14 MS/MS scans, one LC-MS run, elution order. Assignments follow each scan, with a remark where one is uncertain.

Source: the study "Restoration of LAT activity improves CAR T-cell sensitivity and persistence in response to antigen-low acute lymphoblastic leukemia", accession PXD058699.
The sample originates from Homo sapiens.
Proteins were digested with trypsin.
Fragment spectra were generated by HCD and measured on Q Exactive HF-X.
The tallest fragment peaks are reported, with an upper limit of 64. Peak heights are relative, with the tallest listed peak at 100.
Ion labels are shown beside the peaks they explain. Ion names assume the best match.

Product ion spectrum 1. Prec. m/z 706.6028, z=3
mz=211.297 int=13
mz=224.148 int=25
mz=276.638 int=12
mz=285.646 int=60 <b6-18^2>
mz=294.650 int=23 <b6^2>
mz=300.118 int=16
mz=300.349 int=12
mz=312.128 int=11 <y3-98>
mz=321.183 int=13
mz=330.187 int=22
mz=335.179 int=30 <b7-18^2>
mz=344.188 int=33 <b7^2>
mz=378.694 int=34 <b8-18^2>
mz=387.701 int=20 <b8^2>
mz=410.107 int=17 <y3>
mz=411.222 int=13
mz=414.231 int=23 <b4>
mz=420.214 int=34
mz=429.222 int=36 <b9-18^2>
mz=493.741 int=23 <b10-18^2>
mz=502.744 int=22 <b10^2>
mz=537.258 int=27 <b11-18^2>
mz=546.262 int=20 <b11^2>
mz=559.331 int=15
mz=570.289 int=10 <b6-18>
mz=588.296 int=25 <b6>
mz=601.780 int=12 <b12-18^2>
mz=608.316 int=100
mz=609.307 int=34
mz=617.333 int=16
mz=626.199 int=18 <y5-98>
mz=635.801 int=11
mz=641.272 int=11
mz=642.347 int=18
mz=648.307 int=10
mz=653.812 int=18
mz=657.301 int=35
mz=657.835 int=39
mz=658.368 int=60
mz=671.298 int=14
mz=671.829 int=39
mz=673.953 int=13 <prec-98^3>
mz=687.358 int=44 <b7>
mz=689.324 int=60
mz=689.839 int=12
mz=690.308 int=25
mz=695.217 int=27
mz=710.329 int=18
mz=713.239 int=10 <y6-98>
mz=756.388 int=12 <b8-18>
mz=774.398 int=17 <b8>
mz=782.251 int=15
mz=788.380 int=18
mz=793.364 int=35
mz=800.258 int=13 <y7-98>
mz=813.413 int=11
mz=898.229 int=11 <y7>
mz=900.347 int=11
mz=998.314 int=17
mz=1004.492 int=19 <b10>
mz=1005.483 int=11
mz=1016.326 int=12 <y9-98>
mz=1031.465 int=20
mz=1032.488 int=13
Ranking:
* R[+6.0201]GGHSSVSTESESSS[+79.9663]FHS[+79.9663]S (25%)
* R[+6.0201]GGHSSVSTESESSS[+79.9663]FHSS[+79.9663] (25%)
* R[+6.0201]GGHSSVSTESESS[+79.9663]SFHS[+79.9663]S (10%)
* R[+6.0201]GGHSSVSTESESS[+79.9663]SFHSS[+79.9663] (10%)

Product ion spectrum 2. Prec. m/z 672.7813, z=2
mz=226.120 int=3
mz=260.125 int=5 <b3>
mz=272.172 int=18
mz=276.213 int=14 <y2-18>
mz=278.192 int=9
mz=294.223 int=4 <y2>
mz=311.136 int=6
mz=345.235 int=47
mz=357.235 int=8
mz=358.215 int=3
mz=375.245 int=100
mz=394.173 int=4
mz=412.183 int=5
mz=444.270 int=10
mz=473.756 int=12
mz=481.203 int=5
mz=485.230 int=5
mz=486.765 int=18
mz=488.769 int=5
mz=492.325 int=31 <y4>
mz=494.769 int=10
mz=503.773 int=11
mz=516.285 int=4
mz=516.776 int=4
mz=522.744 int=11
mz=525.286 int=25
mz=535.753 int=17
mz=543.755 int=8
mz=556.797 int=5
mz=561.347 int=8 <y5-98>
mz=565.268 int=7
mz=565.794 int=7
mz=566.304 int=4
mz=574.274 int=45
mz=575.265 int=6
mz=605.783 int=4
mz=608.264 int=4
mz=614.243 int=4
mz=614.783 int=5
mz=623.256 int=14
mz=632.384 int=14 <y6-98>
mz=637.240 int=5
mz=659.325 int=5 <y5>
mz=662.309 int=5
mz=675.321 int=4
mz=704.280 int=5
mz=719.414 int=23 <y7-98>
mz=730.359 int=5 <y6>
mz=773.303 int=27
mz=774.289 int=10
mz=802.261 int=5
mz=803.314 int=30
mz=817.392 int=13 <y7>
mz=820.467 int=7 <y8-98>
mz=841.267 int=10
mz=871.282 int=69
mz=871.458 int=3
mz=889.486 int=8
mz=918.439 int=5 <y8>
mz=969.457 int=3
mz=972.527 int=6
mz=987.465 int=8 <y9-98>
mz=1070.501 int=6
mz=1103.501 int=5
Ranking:
* SATS[+79.9663]TSAS[+79.9663]PTLR[+6.0201] (90%)
* S[+79.9663]ATSTSAS[+79.9663]PTLR[+6.0201] (5%)
Calculated mass: 1343.5467 Da | Error: +1.0 ppm | Intensity explained: 18% | Residues the ladder does not order: S1-T3, P9-T10, L11-R12

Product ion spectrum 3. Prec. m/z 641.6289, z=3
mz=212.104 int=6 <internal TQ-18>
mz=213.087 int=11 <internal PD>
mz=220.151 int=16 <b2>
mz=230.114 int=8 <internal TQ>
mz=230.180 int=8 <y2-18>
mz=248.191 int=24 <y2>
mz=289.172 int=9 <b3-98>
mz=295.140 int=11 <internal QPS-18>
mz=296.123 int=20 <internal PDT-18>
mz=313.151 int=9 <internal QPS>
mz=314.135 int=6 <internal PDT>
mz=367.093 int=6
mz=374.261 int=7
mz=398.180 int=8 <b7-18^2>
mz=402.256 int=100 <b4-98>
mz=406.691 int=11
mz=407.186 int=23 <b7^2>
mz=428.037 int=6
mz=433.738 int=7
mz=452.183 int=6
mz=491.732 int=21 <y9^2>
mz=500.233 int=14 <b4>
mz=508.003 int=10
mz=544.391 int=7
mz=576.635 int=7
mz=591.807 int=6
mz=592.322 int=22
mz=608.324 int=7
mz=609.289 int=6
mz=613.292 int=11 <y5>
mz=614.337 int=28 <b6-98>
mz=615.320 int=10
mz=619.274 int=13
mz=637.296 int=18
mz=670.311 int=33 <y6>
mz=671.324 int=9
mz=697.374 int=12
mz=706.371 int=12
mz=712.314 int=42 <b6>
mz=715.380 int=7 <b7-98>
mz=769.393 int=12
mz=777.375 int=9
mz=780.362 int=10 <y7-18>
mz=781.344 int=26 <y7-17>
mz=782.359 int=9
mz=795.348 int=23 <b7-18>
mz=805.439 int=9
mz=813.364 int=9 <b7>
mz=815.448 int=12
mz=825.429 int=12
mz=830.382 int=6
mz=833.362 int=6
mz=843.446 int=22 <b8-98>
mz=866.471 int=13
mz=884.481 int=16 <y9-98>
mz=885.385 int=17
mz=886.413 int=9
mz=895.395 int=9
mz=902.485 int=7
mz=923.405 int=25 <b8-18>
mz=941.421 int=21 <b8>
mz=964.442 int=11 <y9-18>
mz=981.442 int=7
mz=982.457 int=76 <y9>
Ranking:
* R[+6.0201]GS[+79.9663]LPDTQPSQGPST[+79.9663]PK[+4.0251] (65%)
* R[+6.0201]GS[+79.9663]LPDTQPSQGPS[+79.9663]TPK[+4.0251] (35%)

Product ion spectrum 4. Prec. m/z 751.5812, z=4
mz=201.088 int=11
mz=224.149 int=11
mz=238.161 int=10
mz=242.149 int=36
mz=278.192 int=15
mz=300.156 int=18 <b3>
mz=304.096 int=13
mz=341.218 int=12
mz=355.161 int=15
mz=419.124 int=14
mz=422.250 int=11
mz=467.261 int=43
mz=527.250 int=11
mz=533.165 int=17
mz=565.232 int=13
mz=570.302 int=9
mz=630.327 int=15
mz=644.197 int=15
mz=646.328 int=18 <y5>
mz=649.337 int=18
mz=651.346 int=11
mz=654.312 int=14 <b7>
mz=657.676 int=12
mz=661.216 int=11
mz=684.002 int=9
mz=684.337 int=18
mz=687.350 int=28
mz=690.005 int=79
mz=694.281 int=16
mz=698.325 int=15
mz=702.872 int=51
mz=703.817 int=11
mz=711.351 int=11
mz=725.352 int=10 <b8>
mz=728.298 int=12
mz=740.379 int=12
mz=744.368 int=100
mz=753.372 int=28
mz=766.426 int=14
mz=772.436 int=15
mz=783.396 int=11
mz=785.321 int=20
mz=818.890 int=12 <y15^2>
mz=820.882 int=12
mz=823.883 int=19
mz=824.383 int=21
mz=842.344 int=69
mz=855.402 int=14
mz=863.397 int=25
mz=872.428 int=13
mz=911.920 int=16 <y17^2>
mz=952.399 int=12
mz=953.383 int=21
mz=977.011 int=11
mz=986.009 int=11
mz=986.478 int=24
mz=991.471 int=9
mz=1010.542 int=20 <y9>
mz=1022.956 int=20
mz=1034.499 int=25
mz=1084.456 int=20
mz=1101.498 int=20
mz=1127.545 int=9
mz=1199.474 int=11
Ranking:
* VAEPGAEATS[+79.9663]STGEESGSEHPPAVPM[+15.9949]HNK[+4.0251] (40%)
* VAEPGAEATSS[+79.9663]TGEESGSEHPPAVPM[+15.9949]HNK[+4.0251] (25%)
* VAEPGAEAT[+79.9663]SSTGEESGSEHPPAVPM[+15.9949]HNK[+4.0251] (15%)
* VAEPGAEATSST[+79.9663]GEESGSEHPPAVPM[+15.9949]HNK[+4.0251] (5%)

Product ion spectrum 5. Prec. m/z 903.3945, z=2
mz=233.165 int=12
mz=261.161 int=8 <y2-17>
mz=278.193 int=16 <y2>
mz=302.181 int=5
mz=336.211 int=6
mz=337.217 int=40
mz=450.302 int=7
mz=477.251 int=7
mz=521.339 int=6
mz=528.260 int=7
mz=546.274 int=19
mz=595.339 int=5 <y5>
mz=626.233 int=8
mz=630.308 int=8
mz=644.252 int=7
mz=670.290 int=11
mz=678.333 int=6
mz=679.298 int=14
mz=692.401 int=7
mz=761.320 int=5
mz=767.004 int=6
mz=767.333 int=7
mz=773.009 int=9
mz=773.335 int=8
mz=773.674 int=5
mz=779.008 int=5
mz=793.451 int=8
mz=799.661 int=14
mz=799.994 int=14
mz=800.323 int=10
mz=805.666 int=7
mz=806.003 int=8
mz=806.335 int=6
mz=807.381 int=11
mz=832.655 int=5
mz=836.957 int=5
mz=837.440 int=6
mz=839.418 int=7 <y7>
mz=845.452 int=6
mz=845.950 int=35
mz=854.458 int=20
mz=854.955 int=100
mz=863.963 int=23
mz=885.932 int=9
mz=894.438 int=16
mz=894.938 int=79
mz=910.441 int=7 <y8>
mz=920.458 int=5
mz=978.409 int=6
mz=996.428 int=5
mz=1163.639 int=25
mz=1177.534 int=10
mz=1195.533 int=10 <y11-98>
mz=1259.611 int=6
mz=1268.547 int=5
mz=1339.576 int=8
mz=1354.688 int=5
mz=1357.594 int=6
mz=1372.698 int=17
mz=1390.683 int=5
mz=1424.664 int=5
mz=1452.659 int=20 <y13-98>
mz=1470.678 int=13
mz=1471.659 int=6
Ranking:
* LAAQES[+79.9663]SEAEDMSVPR[+6.0201] (50%)
* LAAQESS[+79.9663]EAEDMSVPR[+6.0201] (20%)

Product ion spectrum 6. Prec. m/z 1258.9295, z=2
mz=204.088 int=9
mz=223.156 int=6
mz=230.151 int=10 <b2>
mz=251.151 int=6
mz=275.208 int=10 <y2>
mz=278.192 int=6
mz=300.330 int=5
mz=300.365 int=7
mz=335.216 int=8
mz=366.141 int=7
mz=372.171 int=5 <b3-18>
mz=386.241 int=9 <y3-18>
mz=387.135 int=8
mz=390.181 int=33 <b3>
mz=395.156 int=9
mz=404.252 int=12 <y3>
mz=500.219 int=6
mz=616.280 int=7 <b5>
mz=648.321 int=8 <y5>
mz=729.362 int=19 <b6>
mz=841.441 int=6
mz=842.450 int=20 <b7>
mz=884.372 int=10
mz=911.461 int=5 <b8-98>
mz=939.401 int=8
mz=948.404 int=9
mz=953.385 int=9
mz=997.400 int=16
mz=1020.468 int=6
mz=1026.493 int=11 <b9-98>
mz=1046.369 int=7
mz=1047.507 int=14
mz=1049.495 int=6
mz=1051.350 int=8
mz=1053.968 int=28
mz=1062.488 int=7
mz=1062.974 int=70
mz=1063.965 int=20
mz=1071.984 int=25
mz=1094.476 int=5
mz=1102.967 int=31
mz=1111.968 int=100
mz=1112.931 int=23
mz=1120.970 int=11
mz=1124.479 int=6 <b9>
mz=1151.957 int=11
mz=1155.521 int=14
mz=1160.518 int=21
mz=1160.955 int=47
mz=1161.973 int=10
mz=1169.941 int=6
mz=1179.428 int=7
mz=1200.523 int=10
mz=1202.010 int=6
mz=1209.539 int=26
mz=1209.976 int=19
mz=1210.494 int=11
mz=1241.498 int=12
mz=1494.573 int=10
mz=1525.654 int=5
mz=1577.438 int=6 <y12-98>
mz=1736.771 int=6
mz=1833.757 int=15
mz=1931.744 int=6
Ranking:
* TKC[+57.0215]PEILS[+79.9663]DES[+79.9663]S[+79.9663]S[+79.9663]DEDEKK (98%)
Calculated mass: 2515.8393 Da | Error: +2.0 ppm | Intensity explained: 18% | Residues the ladder does not order: T1-K2, P4-E5, S8-D9, E10-D14, E15-D16

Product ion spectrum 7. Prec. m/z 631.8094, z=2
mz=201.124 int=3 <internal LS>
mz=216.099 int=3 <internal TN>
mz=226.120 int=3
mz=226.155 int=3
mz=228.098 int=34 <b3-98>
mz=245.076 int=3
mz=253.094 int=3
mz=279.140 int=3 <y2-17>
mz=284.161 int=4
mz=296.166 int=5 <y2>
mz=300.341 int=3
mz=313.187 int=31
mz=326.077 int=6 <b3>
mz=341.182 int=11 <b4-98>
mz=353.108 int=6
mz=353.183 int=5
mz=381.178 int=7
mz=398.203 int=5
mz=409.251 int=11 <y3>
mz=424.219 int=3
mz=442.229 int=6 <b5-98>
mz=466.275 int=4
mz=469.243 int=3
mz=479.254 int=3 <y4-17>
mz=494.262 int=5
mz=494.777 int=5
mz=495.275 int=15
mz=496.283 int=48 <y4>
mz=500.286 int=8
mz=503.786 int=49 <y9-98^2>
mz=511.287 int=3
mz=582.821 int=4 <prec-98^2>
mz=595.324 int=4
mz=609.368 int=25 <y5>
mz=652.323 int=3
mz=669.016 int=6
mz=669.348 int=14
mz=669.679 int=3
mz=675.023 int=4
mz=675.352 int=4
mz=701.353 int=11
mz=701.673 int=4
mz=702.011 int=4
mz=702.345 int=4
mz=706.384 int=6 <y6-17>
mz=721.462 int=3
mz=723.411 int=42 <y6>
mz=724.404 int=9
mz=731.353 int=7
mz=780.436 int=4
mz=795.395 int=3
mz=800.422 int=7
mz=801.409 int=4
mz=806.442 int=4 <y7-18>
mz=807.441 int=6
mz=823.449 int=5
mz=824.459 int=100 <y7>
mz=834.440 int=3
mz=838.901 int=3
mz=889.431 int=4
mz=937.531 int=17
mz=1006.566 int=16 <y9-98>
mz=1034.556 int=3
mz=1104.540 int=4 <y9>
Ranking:
* SAS[+79.9663]ITNLSLDR[+6.0201] (99%)
Calculated mass: 1261.6011 Da | Error: +2.5 ppm | Intensity explained: 60% | Residues the ladder does not order: S1-A2, D10-R11

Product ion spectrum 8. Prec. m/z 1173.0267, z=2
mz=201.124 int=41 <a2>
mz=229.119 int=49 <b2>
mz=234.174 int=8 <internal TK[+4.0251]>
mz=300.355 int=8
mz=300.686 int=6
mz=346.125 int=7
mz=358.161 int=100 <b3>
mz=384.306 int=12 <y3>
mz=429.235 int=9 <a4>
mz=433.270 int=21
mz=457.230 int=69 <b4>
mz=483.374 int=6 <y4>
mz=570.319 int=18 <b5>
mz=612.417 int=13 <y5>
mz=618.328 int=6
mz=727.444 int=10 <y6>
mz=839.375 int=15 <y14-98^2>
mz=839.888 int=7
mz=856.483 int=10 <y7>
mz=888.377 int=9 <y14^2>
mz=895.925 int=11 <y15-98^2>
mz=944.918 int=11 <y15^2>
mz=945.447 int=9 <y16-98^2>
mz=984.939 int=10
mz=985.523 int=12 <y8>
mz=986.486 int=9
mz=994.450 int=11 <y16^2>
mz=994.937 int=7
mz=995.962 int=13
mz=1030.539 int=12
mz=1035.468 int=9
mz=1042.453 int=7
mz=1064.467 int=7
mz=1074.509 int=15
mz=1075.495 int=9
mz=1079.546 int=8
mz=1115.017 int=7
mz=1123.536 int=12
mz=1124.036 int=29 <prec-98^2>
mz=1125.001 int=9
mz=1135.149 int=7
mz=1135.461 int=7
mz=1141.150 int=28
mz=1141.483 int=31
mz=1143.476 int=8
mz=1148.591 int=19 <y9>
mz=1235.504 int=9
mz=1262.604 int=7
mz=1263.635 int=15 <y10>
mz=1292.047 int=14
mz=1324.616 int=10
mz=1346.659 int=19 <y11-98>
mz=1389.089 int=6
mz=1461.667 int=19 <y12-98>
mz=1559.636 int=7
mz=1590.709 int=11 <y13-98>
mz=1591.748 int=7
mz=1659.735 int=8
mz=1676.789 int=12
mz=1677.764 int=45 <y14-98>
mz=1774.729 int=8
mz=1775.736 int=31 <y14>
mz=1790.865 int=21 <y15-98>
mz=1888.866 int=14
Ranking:
* DIEVLSEDT[+79.9663]DYEEDEVTK[+4.0251]K[+4.0251] (95%)
Calculated mass: 2344.0334 Da | Error: +2.3 ppm | Intensity explained: 63% | Residues the ladder does not order: D1-I2, S6-T9, T17-K19

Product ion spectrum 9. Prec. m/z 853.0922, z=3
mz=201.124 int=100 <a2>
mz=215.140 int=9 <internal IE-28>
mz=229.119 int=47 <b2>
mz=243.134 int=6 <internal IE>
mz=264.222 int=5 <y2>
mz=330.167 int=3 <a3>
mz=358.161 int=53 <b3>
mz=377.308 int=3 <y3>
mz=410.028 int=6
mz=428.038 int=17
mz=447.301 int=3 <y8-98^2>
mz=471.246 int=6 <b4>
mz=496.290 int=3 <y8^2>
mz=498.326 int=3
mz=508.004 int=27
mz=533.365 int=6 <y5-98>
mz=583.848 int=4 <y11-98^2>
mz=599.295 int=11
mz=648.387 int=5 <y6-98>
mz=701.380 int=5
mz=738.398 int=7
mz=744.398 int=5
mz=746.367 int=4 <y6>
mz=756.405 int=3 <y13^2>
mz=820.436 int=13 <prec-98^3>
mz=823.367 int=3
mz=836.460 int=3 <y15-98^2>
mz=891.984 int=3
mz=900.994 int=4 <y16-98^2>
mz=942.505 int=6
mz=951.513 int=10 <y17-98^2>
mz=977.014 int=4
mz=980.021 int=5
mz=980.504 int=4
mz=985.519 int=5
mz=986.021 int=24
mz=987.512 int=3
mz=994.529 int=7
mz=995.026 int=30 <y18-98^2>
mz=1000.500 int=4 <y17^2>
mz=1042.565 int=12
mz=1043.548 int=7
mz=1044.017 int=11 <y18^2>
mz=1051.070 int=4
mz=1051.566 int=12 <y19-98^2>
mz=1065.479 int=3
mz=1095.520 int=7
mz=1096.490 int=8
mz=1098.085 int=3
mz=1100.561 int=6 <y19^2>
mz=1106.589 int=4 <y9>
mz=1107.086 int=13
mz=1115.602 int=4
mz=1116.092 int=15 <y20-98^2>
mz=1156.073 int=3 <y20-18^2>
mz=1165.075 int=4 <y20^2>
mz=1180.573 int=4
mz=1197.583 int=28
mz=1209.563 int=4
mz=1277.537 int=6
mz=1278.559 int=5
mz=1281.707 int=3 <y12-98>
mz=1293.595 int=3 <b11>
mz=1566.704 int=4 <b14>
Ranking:
* DIEISTEEEK[+4.0251]DTGDLK[+4.0251]DSS[+79.9663]LLK[+4.0251] (55%)
* DIEISTEEEK[+4.0251]DTGDLK[+4.0251]DS[+79.9663]SLLK[+4.0251] (45%)

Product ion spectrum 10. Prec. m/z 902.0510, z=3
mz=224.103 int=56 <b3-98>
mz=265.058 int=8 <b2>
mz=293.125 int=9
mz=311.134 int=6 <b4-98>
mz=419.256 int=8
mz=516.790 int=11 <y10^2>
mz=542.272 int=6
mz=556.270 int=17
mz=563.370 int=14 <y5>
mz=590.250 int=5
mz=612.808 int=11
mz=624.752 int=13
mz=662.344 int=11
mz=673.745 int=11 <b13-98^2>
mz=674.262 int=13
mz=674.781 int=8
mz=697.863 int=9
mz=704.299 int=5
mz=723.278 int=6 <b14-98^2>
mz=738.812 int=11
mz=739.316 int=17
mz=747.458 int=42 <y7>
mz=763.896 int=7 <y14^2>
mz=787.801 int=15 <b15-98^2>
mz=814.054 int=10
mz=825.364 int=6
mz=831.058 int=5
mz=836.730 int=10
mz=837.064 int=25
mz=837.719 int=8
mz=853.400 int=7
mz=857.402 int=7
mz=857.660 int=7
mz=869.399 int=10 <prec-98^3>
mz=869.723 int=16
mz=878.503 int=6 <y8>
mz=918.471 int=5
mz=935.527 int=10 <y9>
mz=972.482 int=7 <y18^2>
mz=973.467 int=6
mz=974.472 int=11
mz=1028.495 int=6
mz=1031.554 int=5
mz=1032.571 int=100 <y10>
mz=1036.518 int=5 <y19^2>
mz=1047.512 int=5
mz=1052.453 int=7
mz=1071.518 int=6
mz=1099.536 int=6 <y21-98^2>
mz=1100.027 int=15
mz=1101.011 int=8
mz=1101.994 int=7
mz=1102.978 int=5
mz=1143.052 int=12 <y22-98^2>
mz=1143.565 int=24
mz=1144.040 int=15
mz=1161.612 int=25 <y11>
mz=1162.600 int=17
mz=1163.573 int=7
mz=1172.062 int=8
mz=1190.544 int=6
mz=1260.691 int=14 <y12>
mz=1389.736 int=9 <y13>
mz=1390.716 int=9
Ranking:
* S[+79.9663]PGSGS[+79.9663]QSSGWHEVEPGMPSPTTLK[+4.0251] (90%)
Calculated mass: 2703.1227 Da | Error: +3.1 ppm | Intensity explained: 48% | Residues the ladder does not order: S1-P2, G3-S6, S8-W11, P19-S20, P21-K25

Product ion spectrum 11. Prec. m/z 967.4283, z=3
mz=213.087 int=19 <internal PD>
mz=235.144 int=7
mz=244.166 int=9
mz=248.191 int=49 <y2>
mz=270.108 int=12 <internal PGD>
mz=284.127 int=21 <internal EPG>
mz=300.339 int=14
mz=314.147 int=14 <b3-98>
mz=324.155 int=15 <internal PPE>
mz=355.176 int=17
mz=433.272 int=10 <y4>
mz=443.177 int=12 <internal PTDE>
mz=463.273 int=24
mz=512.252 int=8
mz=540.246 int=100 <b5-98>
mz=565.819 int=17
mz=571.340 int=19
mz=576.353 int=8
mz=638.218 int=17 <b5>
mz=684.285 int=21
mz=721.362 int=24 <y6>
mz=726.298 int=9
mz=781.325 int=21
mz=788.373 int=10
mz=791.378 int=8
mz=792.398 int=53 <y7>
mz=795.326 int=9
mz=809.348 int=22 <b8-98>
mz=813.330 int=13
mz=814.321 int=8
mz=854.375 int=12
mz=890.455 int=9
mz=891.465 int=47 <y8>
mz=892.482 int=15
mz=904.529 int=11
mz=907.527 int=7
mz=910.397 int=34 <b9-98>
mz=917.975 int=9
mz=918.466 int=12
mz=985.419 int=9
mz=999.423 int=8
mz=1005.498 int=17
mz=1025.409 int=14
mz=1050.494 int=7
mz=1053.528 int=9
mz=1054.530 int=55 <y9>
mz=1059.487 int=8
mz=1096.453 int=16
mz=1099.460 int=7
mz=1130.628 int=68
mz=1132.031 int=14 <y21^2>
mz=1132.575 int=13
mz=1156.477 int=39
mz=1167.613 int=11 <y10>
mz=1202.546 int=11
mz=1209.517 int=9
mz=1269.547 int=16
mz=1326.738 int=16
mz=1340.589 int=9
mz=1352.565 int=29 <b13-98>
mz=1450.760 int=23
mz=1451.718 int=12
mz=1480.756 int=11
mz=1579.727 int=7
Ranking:
* FS[+79.9663]PPEPGDTPTDEPDALYVAC[+57.0215]QGQPK[+4.0251] (90%)
Calculated mass: 2899.2561 Da | Error: +2.4 ppm | Intensity explained: 47% | Residues the ladder does not order: F1-E5, P6-A16, C21-Q22, G23-Q24, P25-K26

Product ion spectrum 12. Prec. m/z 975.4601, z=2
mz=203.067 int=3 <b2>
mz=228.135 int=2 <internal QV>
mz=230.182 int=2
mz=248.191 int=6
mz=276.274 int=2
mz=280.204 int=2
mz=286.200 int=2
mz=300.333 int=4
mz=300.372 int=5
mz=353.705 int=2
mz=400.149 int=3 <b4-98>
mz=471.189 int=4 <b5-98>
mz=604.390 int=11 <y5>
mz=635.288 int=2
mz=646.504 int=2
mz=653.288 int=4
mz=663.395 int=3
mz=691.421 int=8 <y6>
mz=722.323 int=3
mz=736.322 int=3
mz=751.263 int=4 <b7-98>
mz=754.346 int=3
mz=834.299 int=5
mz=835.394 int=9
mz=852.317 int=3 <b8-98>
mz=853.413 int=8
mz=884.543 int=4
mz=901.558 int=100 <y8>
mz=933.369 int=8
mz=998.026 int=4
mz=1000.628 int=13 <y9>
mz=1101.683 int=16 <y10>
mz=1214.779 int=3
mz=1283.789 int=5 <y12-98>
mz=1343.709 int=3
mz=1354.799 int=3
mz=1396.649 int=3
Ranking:
* SDS[+79.9663]QAS[+79.9663]LTVPLSPQVVR[+6.0201] (85%)
* S[+79.9663]DSQAS[+79.9663]LTVPLSPQVVR[+6.0201] (10%)
Calculated mass: 1948.9004 Da | Error: +2.7 ppm | Intensity explained: 64% | Residues the ladder does not order: S1-D2, S3-L7, P10-L11, P13-R17

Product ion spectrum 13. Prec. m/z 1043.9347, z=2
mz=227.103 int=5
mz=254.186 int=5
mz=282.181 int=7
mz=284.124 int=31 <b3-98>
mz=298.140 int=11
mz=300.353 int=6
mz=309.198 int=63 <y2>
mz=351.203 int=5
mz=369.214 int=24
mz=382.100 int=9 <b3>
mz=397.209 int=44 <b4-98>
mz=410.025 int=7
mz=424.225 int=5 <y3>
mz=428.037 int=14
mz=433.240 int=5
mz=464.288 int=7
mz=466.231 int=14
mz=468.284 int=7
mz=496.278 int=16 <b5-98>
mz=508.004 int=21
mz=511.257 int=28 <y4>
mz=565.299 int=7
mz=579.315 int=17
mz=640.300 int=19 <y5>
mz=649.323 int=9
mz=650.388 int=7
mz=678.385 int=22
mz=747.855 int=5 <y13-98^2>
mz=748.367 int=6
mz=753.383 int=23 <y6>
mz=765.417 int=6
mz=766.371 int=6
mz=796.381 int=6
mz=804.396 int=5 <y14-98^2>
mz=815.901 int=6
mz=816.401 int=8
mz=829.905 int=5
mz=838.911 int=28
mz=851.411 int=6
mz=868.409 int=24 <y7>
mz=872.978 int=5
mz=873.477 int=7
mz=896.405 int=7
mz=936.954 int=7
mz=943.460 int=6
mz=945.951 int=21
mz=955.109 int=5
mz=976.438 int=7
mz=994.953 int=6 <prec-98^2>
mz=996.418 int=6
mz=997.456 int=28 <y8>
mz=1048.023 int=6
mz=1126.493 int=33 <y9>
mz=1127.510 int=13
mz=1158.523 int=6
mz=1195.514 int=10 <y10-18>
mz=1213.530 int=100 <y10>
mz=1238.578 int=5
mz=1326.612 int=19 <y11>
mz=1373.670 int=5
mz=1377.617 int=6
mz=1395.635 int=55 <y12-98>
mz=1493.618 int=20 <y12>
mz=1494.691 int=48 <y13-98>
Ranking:
* VDS[+79.9663]LVS[+79.9663]LSEEDLESDQR[+6.0201] (99%)
Calculated mass: 2085.8488 Da | Error: +2.9 ppm | Intensity explained: 60% | Residues the ladder does not order: V1-S3, L4-V5, Q16-R17

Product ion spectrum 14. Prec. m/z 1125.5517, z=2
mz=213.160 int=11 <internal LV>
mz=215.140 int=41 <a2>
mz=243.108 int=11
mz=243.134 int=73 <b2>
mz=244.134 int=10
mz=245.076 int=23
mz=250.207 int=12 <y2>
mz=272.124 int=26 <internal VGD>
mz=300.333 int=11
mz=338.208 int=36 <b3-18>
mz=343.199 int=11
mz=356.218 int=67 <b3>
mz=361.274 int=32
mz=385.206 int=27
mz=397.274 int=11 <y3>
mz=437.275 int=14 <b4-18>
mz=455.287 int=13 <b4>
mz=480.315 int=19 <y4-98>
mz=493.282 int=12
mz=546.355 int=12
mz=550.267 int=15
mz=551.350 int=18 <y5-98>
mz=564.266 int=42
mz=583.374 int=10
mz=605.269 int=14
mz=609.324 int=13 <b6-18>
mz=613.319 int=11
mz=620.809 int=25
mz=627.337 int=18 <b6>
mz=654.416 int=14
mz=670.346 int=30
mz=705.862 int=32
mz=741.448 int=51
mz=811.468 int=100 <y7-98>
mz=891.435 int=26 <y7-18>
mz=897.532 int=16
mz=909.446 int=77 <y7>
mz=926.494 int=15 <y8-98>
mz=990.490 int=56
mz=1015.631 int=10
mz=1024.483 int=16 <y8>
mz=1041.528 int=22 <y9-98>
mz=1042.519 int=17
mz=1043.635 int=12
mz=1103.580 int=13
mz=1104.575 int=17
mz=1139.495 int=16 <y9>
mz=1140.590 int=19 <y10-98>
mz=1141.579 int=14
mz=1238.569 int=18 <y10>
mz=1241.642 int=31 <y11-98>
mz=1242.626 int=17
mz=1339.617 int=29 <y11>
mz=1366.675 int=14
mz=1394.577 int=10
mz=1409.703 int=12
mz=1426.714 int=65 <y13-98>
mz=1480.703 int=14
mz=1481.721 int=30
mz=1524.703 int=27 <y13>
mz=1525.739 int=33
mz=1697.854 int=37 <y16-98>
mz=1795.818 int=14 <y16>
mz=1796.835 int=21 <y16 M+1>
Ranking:
* EILVGDVGQTVDDPYAT[+79.9663]FVK[+4.0251] (99%)
Calculated mass: 2249.0807 Da | Error: +3.6 ppm | Intensity explained: 57% | Residues the ladder does not order: E1-I2, G5-D6, G8-Q9, P14-T17, V19-K20